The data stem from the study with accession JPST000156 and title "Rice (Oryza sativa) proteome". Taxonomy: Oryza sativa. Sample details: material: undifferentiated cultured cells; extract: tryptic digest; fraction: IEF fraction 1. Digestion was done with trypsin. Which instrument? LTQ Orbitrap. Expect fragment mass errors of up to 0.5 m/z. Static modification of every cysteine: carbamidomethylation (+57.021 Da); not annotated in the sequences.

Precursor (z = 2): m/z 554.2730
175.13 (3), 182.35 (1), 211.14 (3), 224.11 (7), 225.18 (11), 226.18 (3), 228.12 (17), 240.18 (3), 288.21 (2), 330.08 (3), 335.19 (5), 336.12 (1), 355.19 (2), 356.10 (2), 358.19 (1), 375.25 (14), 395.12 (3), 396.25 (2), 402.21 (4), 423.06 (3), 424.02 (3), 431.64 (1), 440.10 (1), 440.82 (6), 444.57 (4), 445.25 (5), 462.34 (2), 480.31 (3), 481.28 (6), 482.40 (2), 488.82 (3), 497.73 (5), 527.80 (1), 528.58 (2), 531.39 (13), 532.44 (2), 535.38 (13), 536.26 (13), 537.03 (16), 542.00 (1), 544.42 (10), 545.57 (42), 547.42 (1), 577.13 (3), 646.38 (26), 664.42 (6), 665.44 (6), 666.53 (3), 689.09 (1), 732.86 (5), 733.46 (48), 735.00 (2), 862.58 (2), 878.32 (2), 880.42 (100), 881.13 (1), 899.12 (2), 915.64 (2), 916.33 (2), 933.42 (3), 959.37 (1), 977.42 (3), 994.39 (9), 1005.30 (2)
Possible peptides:
1. INFSDENLR (prob. 0.99)
Modified residues: none
Chemical formula: C47H74N14O17
Monoisotopic mass: 1106.5356 Da
Error: -3.8 ppm
Bond coverage: 8 of 8
Observed mass: 1106.531 Da
Residues the ladder does not order: none
Ions assigned:
175.13 3 y1
182.35 1 none
211.14 3 b2-NH3
224.11 7 none
225.18 11 none
226.18 3 none
228.12 17 b2
240.18 3 none
288.21 2 y2
330.08 3 none
335.19 5 none
336.12 1 none
355.19 2 none
356.10 2 none
358.19 1 none
375.25 14 b3
395.12 3 none
396.25 2 none
402.21 4 y3
423.06 3 none
424.02 3 none
431.64 1 none
440.10 1 none
440.82 6 y7^2
444.57 4 none
445.25 5 b4-NH3
462.34 2 b4
480.31 3 none
481.28 6 none
482.40 2 none
488.82 3 none
497.73 5 y8^2
527.80 1 none
528.58 2 none
531.39 13 y4
532.44 2 y4 13C
535.38 13 none
536.26 13 none
537.03 16 none
542.00 1 none
544.42 10 none
545.57 42 parent-H2O^2
547.42 1 none
577.13 3 b5
646.38 26 y5
664.42 6 none
665.44 6 none
666.53 3 none
689.09 1 none
732.86 5 none
733.46 48 y6
735.00 2 none
862.58 2 none
878.32 2 none
880.42 100 y7
881.13 1 none
899.12 2 none
915.64 2 none
916.33 2 b8-NH3
933.42 3 b8
959.37 1 none
977.42 3 y8-NH3
994.39 9 y8
1005.30 2 none